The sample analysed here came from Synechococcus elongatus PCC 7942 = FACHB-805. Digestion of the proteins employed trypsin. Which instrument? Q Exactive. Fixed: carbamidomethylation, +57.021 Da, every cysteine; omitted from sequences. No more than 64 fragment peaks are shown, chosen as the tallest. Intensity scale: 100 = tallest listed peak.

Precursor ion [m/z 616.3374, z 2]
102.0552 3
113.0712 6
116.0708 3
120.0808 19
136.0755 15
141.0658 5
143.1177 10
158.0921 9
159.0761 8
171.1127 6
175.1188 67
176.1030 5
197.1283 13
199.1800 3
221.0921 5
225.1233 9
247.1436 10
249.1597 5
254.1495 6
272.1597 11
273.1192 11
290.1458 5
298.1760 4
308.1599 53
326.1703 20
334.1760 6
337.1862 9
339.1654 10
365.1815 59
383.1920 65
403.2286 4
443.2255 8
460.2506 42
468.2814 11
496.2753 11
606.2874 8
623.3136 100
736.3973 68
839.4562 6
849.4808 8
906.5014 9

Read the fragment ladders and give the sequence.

The precursor is at m/z 616.3374, its charge is 2+, and its neutral mass is 1230.660 Da.

y series (read from the C-terminus; start 19.018, water plus a proton):
y1 175.1188: +156.1010 = R
y2 290.1458: +115.0270 = D
y3 403.2286: +113.0828 = L/I
y4 460.2506: +57.0220 = G
y5 623.3136: +163.0630 = Y
y6 736.3973: +113.0837 = L/I
y7 849.4808: +113.0835 = L/I
y8 906.5014: +57.0206 = G
From the final y ion to the whole peptide (MH+): 325.17 = a gap of unknown composition

We read the b series from the N-terminus, starting from a proton (1.007):
b(n) 225.1233: +224.1160 = a gap of unknown composition
b(n) 326.1703: +101.0470 = T
b(n) 383.1920: +57.0217 = G
b(n) 496.2753: +113.0833 = L/I

That gives <gap 224.1160>TGLLYGLDR; these steps do not settle the rest. Read L as L or I.

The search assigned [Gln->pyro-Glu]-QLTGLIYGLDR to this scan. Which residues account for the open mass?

- [Gln->pyro-Glu]-QL: calculated 224.116, observed 224.1160
The whole peptide comes to 1230.661 Da, against 1230.660 measured.

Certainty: 99%
Fragment ions: 175.1188 y1, 290.1458 y2, 403.2286 y3, 460.2506 y4, 623.3136 y5, 736.3973 y6, 849.4808 y7, 906.5014 y8, 225.1233 b2, 326.1703 b3, 383.1920 b4, 496.2753 b5, 158.0921 y1-NH3, 273.1192 y2-NH3, 443.2255 y4-NH3, 606.2874 y5-NH3, 308.1599 b3-H2O, 365.1815 b4-H2O, 197.1283 a2, 298.1760 a3, 468.2814 a5, 141.0658 internal-TG-H2O, 143.1177 internal-GL-CO, 159.0761 internal-TG, 171.1127 internal-GL, 221.0921 internal-YG, 254.1495 internal-LTG-H2O, 272.1597 internal-LTG, 334.1760 internal-IYG, 136.0755 imm. Y